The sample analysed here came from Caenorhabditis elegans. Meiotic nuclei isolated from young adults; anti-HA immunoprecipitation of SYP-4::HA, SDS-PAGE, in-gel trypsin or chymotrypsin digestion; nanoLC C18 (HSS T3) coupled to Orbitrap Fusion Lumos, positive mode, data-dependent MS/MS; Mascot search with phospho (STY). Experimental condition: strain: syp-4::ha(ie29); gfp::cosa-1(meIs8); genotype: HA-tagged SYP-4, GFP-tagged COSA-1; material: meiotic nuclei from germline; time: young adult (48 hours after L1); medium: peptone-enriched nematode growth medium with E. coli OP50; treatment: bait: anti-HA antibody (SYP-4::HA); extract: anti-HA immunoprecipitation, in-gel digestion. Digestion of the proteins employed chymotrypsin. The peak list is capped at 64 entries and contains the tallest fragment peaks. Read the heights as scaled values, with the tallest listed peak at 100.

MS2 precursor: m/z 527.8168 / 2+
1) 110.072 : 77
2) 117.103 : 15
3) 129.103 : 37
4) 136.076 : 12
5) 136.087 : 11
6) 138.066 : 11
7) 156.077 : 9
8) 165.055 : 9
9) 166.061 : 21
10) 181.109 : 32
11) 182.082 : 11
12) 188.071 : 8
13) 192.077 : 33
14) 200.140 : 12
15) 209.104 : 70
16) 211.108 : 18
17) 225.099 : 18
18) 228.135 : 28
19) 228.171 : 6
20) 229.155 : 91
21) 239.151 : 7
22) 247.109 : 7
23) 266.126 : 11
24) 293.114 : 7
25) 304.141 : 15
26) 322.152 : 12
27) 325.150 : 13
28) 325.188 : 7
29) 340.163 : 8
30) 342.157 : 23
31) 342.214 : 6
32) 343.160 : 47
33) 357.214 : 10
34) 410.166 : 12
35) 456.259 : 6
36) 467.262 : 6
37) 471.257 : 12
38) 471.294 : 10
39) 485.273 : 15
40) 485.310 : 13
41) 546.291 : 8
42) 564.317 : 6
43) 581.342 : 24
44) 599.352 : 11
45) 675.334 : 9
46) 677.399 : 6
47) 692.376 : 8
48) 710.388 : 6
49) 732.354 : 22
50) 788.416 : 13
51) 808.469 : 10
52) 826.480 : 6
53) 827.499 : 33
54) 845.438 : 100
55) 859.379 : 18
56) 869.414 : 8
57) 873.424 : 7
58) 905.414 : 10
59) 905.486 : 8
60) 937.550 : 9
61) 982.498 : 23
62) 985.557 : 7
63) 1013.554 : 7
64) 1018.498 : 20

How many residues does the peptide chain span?
Residues: 9.

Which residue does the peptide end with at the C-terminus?
L/I = leucine or isoleucine.

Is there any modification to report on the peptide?
No, none.

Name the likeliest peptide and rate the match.
VQKEVKNPL (confidence 98%)

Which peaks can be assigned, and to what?
m/z 200.140: a2
m/z 211.108: b2-NH3
m/z 228.135: b2
m/z 229.155: y2
m/z 325.188: y3-H2O
m/z 342.214: int VKN
m/z 357.214: int KEV
m/z 467.262: b4-H2O
m/z 471.257: int EVKN
m/z 471.294: y4
m/z 485.273: b4
m/z 485.310: int KEVK
m/z 808.469: b7-H2O
m/z 826.480: b7
m/z 827.499: y7
m/z 937.550: y8-H2O